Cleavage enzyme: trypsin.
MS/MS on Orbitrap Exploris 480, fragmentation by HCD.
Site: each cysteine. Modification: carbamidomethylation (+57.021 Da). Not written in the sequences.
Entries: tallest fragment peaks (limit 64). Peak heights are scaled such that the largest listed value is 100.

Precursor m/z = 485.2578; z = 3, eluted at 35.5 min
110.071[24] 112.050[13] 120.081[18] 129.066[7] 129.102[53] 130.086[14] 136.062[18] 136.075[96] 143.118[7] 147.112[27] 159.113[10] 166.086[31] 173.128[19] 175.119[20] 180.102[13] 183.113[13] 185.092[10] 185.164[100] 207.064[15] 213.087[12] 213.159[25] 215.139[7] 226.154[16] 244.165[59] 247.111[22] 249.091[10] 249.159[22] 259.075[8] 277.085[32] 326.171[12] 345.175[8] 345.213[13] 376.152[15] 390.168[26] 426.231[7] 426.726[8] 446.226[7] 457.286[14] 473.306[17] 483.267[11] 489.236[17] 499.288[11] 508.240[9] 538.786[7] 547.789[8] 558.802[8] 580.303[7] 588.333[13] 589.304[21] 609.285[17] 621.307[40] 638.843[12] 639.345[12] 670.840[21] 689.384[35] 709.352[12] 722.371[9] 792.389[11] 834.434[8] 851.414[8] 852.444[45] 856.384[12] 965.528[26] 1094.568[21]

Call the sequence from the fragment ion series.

The neutral mass is 1452.752 Da for the 3+ precursor at m/z 485.2578.

Beginning at water plus a proton (19.018), read the y ions from the C-terminus:
y1 147.112: +128.094 = K
y2 244.165: +97.053 = P
y3 345.213: +101.048 = T
y4 473.306: +128.093 = K
y5 588.333: +115.027 = D
y6 689.384: +101.051 = T
y7 852.444: +163.060 = Y
y8 965.528: +113.084 = L/I
y9 1094.568: +129.040 = E
From the end of the y ladder to the whole peptide (MH+): 359.19 = unidentified residues

b ladder (N-terminus first), start = proton (1.007):
b2 213.159: +212.152 = perhaps L/I + V (order unknown)
b4 489.236: +276.077 = perhaps E + M(+15.99) (order unknown)

Given the precursor mass, the b ion at 213.159 and the y ion at 1094.568 break bonds that are 147.04 apart: M(+15.99)

Sequence with mass gaps: [212.152]M[Oxidation]ELYTDKTPK. Leu and Ile weigh the same, so both are written L.

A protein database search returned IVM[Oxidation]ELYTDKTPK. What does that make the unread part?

The gap of 212.152 is IV, calculated 212.152.
Total: 1452.753 Da calculated, 1452.752 Da from the precursor.

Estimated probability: 99%
Peaks accounted for: 147.112 y1, 244.165 y2, 345.213 y3, 473.306 y4, 588.333 y5, 689.384 y6, 852.444 y7, 426.726 y7++, 965.528 y8, 483.267 y8++, 1094.568 y9, 547.789 y9++, 621.307 y10++, 670.840 y11++, 213.159 b2, 489.236 b4, 129.102 y1-H2O, 130.086 y1-NH3, 226.154 y2-H2O, 834.434 y7-H2O, 538.786 y9-H2O++, 589.304 y10-CH4SO++, 638.843 y11-CH4SO++, 185.164 a2, 247.111 int. VM[Oxidation], 249.091 int. M[Oxidation]E-CO, 259.075 int. M[Oxidation]E-H2O, 277.085 int. M[Oxidation]E, 345.175 int. TDK, 376.152 int. VM[Oxidation]E, 390.168 int. M[Oxidation]EL, 446.226 int. TDKT, 508.240 int. YTDK, 136.075 Imm-Y, 639.345 y11-CH4SO++ isotope